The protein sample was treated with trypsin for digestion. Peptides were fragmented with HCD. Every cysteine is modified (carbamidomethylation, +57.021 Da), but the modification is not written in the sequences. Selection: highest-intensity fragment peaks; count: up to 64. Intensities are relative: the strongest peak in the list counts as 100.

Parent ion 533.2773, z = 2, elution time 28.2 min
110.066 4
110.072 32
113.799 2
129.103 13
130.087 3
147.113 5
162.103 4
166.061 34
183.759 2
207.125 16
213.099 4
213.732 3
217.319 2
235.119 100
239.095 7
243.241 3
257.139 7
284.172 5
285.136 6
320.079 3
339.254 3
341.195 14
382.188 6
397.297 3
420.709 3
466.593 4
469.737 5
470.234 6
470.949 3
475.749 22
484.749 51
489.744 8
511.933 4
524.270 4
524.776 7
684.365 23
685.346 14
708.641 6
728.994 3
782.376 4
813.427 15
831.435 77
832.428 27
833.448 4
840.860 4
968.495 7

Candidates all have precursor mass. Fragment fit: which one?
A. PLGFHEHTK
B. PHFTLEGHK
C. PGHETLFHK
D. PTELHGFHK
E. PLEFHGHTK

PHFTLEGHK, choice B. b and y ions matched: 3 for A, 11 for B, 5 for C, 5 for D and 3 for E.

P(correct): 99%
Fragment ions: 110.072 is imm. H; 129.103 is y1-H2O; 130.087 is y1-NH3; 147.113 is y1; 207.125 is a2; 235.119 is b2; 257.139 is int. HF-CO; 284.172 is y2; 285.136 is int. HF; 341.195 is y3; 382.188 is b3; 470.234 is y4; 475.749 is y8-H2O^2; 484.749 is y8^2; 524.270 is precursor-H2O^2; 684.365 is y6; 782.376 is b7; 813.427 is y7-H2O; 831.435 is y7; 968.495 is y8